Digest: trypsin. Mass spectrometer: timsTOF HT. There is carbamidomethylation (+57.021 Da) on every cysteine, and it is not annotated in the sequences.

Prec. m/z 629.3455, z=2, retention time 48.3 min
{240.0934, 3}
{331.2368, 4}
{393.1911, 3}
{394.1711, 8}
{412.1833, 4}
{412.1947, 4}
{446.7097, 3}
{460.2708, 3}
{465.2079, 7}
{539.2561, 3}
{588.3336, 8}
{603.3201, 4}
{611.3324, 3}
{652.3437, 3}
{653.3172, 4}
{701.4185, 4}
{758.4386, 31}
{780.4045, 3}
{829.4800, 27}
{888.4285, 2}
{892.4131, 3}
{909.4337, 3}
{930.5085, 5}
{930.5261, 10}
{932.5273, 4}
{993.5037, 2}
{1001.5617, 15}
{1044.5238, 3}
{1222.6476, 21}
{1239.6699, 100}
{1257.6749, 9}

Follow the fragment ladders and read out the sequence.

Neutral precursor mass: 1256.676 Da, from m/z 629.3455 at charge 2+.

We read the y series from the C-terminus, starting from water plus a proton (19.018):
y? 331.2368: +312.2190 = tentatively R + R
y? 460.2708: +129.0340 = E
y? 588.3336: +128.0628 = Q
y? 701.4185: +113.0849 = L/I
y? 758.4386: +57.0201 = G
y? 829.4800: +71.0414 = A
y? 930.5261: +101.0461 = T
y? 1001.5617: +71.0356 = A
Remainder from the last y ion to MH+: 256.12 = tentatively Q + Q

The steps fix [gap 256.12]ATAGLQE[gap 312.2190], where a mass stands for residues that they leave open. I and L are not distinguished.

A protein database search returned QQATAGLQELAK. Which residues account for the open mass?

- QQ: calculated 256.117, observed 256.12
- LAK: calculated 312.216, observed 312.2190
Its calculated mass is 1256.672 Da, and the precursor gives 1256.676.

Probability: 0.99
Ion assignments: y3 331.2368; b4-NH3 412.1833; y4 460.2708; b6-H2O 539.2561; y5 588.3336; b7-H2O 652.3437; b7-NH3 653.3172; y6 701.4185; y7 758.4386; b8-H2O 780.4045; y8 829.4800; b9-H2O 909.4337; y9 930.5261; y10 1001.5617; parent 1257.6749